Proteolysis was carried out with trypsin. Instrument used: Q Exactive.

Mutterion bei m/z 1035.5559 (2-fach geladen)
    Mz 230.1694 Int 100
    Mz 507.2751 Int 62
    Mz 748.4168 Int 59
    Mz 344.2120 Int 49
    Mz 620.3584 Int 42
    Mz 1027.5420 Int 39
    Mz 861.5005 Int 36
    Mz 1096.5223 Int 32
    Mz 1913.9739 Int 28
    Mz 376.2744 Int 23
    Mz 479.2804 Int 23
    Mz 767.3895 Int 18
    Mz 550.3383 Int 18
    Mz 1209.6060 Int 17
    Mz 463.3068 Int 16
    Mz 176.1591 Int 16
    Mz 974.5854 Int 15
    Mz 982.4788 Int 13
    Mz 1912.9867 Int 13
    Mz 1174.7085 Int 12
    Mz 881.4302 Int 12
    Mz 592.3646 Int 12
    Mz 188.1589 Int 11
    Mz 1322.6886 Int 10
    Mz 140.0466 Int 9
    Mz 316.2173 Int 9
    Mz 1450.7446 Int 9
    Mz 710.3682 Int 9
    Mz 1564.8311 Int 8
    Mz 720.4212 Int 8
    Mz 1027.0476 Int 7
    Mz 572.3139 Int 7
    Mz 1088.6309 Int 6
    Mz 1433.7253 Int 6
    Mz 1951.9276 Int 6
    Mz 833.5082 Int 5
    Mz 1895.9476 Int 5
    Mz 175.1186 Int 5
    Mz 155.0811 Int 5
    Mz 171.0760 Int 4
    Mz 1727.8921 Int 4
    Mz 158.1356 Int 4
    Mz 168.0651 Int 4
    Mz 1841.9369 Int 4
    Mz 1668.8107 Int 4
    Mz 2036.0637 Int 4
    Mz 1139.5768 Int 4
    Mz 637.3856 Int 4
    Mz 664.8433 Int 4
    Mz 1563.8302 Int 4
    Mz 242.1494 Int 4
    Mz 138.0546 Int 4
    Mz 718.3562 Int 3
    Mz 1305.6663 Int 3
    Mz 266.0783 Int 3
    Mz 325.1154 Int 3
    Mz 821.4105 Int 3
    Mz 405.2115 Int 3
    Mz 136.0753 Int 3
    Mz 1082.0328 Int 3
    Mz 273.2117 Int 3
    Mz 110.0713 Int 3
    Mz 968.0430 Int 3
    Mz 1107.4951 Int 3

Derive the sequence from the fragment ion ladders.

With m/z 1035.5559 and charge 2+, the precursor has a neutral mass of 2069.097 Da.

For the y series, read from the C-terminus and start from water plus a proton (19.018):
y1 376.2744: +357.2566 = K(+229.16)
y2 463.3068: +87.0324 = S
y3 550.3383: +87.0315 = S
y4 710.3682: +160.0299 = C(+57.02)
y5 767.3895: +57.0213 = G
y6 881.4302: +114.0407 = N
y7 982.4788: +101.0486 = T
y8 1096.5223: +114.0435 = N
y9 1209.6060: +113.0837 = L/I
y10 1322.6886: +113.0826 = L/I
y11 1450.7446: +128.0560 = Q
y12 1563.8302: +113.0856 = L/I
Going from the last y ion to the whole peptide (MH+): 506.27 = a gap (could be N + Y, after taking off the terminal +229.16, in either order)

In the b series, reading runs from the N-terminus and begins at a proton (1.007):
b1 344.2120: +343.2047 = N with the terminal +229.16
b2 507.2751: +163.0631 = Y
b3 620.3584: +113.0833 = L/I
b4 748.4168: +128.0584 = Q
b5 861.5005: +113.0837 = L/I
b6 974.5854: +113.0849 = L/I
b7 1088.6309: +114.0455 = N

The matched sequence, [TMT6plex]-NYIQLINTNGC[Carbamidomethyl]SSK[TMT6plex], has a theoretical mass of 2069.098 Da. Telling L from I takes more than these masses.

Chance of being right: 0.99
Identified fragments: [(376.2744, "y1"), (463.3068, "y2"), (550.3383, "y3"), (710.3682, "y4"), (767.3895, "y5"), (881.4302, "y6"), (982.4788, "y7"), (1096.5223, "y8"), (1209.6060, "y9"), (1322.6886, "y10"), (1450.7446, "y11"), (1563.8302, "y12"), (344.2120, "b1"), (507.2751, "b2"), (620.3584, "b3"), (748.4168, "b4"), (861.5005, "b5"), (974.5854, "b6"), (1088.6309, "b7"), (1305.6663, "y10-NH3"), (1433.7253, "y11-NH3"), (316.2173, "a1"), (479.2804, "a2"), (592.3646, "a3"), (720.4212, "a4"), (833.5082, "a5"), (1027.0476, "precursor-NH3 2+"), (242.1494, "int IQ"), (405.2115, "int YIQ"), (136.0753, "imm. Y"), (230.1694, "whole tag")]